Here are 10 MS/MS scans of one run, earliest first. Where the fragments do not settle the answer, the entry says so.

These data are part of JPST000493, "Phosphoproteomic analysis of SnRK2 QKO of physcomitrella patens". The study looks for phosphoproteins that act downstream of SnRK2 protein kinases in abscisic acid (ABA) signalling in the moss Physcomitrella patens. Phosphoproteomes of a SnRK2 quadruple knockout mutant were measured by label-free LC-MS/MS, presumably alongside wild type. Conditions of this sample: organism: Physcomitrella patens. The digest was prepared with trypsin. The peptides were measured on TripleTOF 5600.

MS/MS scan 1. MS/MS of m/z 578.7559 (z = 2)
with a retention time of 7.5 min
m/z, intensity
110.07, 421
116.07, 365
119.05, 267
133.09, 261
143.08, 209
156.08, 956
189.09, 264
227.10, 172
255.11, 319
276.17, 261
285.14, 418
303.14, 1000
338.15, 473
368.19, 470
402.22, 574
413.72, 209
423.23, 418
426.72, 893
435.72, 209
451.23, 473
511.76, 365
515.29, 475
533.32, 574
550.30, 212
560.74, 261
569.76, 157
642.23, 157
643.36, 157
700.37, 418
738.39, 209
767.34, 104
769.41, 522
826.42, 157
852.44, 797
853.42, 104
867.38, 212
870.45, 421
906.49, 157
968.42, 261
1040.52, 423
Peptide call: STTS(+79.97)GQLVFH (0.75); alternatively STT(+79.97)SGQLVFH (0.25)
Measured neutral mass: 1155.497 Da
Peak assignments (best match): {"110.07": "immonium H", "156.08": "y1", "189.09": "b2", "285.14": "y2-H2O", "303.14": "y2", "402.22": "y3", "435.72": "y8-H3PO4++", "515.29": "y4", "569.76": "parent-H2O++", "643.36": "y5", "700.37": "y6", "769.41": "y7-H3PO4", "867.38": "y7", "870.45": "y8-H3PO4", "968.42": "y8"}

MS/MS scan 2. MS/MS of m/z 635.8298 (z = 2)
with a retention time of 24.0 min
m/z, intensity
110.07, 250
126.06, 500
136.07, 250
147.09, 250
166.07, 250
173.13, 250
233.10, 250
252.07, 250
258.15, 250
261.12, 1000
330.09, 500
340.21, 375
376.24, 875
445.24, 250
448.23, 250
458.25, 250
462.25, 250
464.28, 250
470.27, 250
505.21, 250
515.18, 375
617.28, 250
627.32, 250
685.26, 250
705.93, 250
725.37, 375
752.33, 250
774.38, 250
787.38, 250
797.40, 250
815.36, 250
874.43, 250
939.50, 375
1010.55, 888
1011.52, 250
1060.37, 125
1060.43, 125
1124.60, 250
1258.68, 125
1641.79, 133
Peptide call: NIVHFNTLANQ (0.95)
Bond coverage: 5 of 10
Measured neutral mass: 1269.645 Da
Peak assignments: {"110.07": "immonium H", "261.12": "y2", "445.24": "y4", "627.32": "parent-NH3++", "725.37": "b6", "939.50": "b8", "1010.55": "b9", "1124.60": "b10"}

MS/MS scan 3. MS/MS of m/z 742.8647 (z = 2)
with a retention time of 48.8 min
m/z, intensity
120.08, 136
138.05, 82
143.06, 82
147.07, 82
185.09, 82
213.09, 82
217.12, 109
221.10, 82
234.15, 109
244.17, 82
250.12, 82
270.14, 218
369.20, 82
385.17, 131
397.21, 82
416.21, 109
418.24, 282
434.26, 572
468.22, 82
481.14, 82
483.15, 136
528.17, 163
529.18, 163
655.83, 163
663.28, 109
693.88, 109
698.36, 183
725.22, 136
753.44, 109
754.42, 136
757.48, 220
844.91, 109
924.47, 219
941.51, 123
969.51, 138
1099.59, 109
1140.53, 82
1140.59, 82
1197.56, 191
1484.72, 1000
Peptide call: SSLGSES(+79.97)PLISISK (0.45); alternatively SSLGSES(+79.97)PLISLSK (0.45)
Measured neutral mass: 1483.715 Da
Peak assignments (best match): {"147.07": "a2", "234.15": "y2", "270.14": "b3-H2O", "434.26": "y4", "655.83": "y12++", "693.88": "parent-H3PO4++", "757.48": "y7", "924.47": "y8", "1099.59": "y11-H3PO4", "1197.56": "y11", "1484.72": "parent"}

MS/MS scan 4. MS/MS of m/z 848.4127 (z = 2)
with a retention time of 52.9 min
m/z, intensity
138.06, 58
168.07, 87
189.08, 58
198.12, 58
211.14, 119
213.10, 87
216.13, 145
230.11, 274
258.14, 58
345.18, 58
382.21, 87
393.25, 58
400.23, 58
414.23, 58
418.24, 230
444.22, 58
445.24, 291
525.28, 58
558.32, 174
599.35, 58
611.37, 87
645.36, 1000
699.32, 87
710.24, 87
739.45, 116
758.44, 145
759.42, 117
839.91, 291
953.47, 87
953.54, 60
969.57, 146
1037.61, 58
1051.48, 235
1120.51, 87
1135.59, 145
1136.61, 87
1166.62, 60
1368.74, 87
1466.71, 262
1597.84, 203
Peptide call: SSLGSES(+79.97)PLISISKPN (0.50); alternatively SSLGSES(+79.97)PLISLSKPN (0.50)
Measured neutral mass: 1694.811 Da
Peak assignments (best match): {"211.14": "PL internal", "230.11": "y2", "345.18": "b4", "445.24": "y4", "558.32": "y5", "645.36": "y6", "710.24": "b7-H2O", "758.44": "y7", "839.91": "parent-NH3++", "1037.61": "y10-H3PO4", "1051.48": "b10", "1120.51": "b11-H2O", "1135.59": "y10", "1166.62": "y11-H3PO4", "1368.74": "b14-H3PO4", "1466.71": "b14"}

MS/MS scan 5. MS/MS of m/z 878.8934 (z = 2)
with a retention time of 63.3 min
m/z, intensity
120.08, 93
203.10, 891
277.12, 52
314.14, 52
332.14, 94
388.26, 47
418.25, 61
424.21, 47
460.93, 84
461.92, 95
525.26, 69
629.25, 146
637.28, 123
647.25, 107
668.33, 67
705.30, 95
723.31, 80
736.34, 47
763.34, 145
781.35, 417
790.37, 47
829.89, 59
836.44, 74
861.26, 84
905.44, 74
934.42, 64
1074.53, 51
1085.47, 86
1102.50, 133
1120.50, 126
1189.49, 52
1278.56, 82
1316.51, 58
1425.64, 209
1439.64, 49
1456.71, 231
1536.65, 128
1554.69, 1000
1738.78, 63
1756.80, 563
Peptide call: QAAGLTGS(+79.97)PASVSAFEPS (0.85)
Bond coverage: 7 of 17
Measured neutral mass: 1755.772 Da
Peak assignments: {"120.08": "immonium F", "203.10": "y2", "277.12": "FE internal", "332.14": "y3", "424.21": "b5-NH3", "525.26": "b6-NH3", "637.28": "y6", "668.33": "b8-H3PO4", "736.34": "y7", "829.89": "parent-H3PO4++", "836.44": "b10-H3PO4", "934.42": "b10", "1102.50": "b12-H2O", "1120.50": "b12", "1278.56": "b14", "1316.51": "y13", "1425.64": "b15", "1456.71": "b16-H3PO4", "1536.65": "b16-H2O", "1554.69": "b16"}

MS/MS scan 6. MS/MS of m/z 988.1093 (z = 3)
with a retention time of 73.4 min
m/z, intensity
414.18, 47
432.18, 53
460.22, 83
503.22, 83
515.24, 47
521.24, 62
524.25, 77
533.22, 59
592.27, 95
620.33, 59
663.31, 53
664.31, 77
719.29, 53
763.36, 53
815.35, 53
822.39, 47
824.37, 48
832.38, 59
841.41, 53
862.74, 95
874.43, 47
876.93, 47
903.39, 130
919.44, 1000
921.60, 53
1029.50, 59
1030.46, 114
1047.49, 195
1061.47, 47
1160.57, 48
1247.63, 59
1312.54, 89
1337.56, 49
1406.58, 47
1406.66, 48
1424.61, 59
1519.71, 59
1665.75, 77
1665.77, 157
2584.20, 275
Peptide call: SNTETGEIAGTFESIQPSDTDLGS(+79.97)KAPK via the M+2 peak (0.25); alternatively SNTETGEIAGTFESIQPS(+79.97)DTDLGSKAPK via the M+2 peak (0.15); alternatively SNTETGEIAGTFESIQPSDT(+79.97)DLGSKAPK via the M+2 peak (0.10); alternatively SNTETGEIAGTFESIQ(+0.98)PS(+79.97)DTDLGSKAPK via the M+1 peak (0.05)
Measured neutral mass: 2961.306 Da (M+2 peak)
Peak assignments (best match): {"432.18": "b4", "533.22": "b5", "719.29": "b7", "815.35": "b8-NH3", "832.38": "b8", "903.39": "b9", "1061.47": "b11", "1424.61": "b14", "1519.71": "b15-H2O", "1665.77": "b16"}

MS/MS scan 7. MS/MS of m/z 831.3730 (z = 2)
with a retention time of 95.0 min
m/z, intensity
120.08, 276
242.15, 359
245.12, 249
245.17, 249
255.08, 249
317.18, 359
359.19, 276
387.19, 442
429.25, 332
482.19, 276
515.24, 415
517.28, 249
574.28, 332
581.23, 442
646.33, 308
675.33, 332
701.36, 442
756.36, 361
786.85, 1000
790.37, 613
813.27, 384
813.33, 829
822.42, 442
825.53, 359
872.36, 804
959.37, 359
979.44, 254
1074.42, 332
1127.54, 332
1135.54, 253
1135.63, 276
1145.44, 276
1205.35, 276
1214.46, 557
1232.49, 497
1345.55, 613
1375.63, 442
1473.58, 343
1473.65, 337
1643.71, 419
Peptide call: VGSNSFS(+79.97)LSDASLQVA (0.25); alternatively VGSNS(+79.97)FSLSDASLQVA (0.20); alternatively VGS(+79.97)NSFSLSDASLQVA (0.05)
Measured neutral mass: 1660.731 Da
Peak assignments (best match): {"120.08": "immonium F", "317.18": "y3", "387.19": "LSDA internal", "872.36": "b8", "959.37": "b9", "1074.42": "b10", "1145.44": "b11", "1214.46": "b12-H2O", "1232.49": "b12", "1345.55": "b13", "1375.63": "b14-H3PO4", "1473.65": "b14"}

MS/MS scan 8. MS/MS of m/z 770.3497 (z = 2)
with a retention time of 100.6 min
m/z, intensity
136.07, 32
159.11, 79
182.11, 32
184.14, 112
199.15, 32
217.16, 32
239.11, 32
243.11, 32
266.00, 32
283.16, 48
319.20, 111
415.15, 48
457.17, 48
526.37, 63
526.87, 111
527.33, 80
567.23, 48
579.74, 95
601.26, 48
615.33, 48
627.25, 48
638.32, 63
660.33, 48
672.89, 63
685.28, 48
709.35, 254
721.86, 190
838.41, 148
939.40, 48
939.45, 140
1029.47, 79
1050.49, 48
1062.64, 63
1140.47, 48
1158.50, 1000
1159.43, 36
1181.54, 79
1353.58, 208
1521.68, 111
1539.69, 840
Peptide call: SVGDNQTEATW(+31.99)TAK (0.85)
Bond coverage: 7 of 13
Measured neutral mass: 1538.685 Da
Peak assignments: {"159.11": "a2", "319.20": "y3", "601.26": "b6", "638.32": "y5", "685.28": "b7-NH3", "709.35": "y6", "838.41": "y7", "939.45": "y8", "1050.49": "y9-NH3", "1181.54": "y10", "1353.58": "y12", "1539.69": "parent"}

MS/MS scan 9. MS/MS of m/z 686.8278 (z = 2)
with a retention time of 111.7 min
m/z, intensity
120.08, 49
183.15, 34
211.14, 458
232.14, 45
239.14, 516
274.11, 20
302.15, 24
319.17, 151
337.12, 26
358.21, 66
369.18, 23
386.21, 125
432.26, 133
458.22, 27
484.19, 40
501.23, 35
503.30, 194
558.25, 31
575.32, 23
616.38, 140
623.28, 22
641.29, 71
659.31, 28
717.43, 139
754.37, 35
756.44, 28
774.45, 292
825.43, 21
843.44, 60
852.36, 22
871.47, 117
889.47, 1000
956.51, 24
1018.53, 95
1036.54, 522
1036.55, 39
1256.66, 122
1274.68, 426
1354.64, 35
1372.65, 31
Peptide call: TNLFS(+79.97)VQAISGR (0.30); alternatively T(+79.97)NLFSVQAISGR (0.10)
Measured neutral mass: 1371.641 Da
Peak assignments (best match): {"120.08": "immonium F", "232.14": "y2", "302.15": "y3-NH3", "319.17": "y3", "432.26": "y4", "503.30": "y5", "843.44": "b8-H3PO4", "852.36": "b7-H2O", "956.51": "b9-H3PO4"}

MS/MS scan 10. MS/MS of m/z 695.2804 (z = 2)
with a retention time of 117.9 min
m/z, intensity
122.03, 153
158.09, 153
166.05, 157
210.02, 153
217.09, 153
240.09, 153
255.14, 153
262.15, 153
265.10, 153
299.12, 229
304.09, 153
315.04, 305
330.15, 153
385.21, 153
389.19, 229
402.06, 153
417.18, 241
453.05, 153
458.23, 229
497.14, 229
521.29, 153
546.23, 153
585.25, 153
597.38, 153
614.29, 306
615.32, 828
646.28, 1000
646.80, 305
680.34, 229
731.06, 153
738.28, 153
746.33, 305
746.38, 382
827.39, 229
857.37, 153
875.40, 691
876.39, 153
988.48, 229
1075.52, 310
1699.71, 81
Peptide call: S(+79.97)M(+15.99)SIEMPTNAGR (0.85)
Bond coverage: 4 of 11
Measured neutral mass: 1388.546 Da
Peak assignments: {"158.09": "y1-NH3", "304.09": "b3-H3PO4", "315.04": "b2", "402.06": "b3", "417.18": "b4-H3PO4", "497.14": "b4-H2O", "546.23": "b5-H3PO4", "615.32": "y6", "646.28": "parent-H3PO4++", "875.40": "y8", "988.48": "y9", "1075.52": "y10"}